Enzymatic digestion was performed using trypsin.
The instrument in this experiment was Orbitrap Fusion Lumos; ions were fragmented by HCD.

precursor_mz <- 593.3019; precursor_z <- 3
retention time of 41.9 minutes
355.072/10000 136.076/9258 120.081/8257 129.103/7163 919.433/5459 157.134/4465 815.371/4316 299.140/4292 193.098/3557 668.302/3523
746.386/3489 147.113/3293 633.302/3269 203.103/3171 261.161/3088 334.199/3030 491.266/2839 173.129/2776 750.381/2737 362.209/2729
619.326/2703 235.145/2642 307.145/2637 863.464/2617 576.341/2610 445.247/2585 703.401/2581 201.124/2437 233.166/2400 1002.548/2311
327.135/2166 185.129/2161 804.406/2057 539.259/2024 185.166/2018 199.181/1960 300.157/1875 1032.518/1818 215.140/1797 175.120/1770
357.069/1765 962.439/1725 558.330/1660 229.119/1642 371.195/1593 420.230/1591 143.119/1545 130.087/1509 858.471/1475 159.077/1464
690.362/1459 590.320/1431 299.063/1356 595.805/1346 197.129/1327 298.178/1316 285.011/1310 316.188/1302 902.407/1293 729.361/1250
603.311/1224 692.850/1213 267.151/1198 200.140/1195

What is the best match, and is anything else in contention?
VYQQNIIDNAQALC[Carbamidomethyl]K (prob. 99%)

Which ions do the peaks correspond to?
129.103 y1-18, 130.087 y1-17, 136.076 imm. Y, 147.113 y1, 235.145 a2, 307.145 y2, 420.230 y3, 491.266 y4, 619.326 y5, 633.302 b5, 690.362 y6, 729.361 b6-17, 746.386 b6, 804.406 y7, 902.407 y8-17, 919.433 y8, 1032.518 y9

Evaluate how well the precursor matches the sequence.
Calculated m/z: 593.3016; error: +0.6 ppm.

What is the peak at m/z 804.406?
m/z 804.406 = y7; the last 7 residues (NAQALCK), charge 1+.